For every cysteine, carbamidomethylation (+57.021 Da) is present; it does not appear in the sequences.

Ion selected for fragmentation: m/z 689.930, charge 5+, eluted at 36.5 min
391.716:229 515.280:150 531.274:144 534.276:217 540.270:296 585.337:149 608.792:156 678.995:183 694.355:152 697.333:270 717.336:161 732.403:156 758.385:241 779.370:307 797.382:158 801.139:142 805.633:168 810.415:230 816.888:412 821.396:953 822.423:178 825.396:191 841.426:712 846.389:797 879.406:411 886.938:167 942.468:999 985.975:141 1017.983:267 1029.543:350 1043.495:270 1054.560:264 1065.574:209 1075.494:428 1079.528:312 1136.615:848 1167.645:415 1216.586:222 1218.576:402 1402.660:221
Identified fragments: 540.270 y8^2, 608.792 y9^2, 678.995 y15^3, 694.355 y5, 697.333 b6, 717.336 y16^3, 758.385 y11^2, 779.370 y17^3, 810.415 b7, 822.423 y12^2, 841.426 y6, 846.389 y19^3, 879.406 y20^3, 886.938 y13^2, 942.468 y7, 1017.983 y15^2, 1043.495 y16-CH4SO^2, 1075.494 y16^2, 1079.528 y8, 1216.586 y9, 1402.660 y10
Interpretation: YPIEHGIVSNWDDM[+15.9949]EKIWHHTFYNELR
Assignment confidence: 0.99
Mods: oxidation on M14; Formula: C158H221N41O45S; Calculated monoisotopic mass: 3444.5986 Da; Intensity explained: 55%; Neutral mass: 3444.614 Da; Residues whose order the peaks leave open: Y1-G6, S9-N10, D13-M14, Y23-R27

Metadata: organism=Arabidopsis thaliana. The protease here was trypsin. Instrument for these spectra: Q Exactive.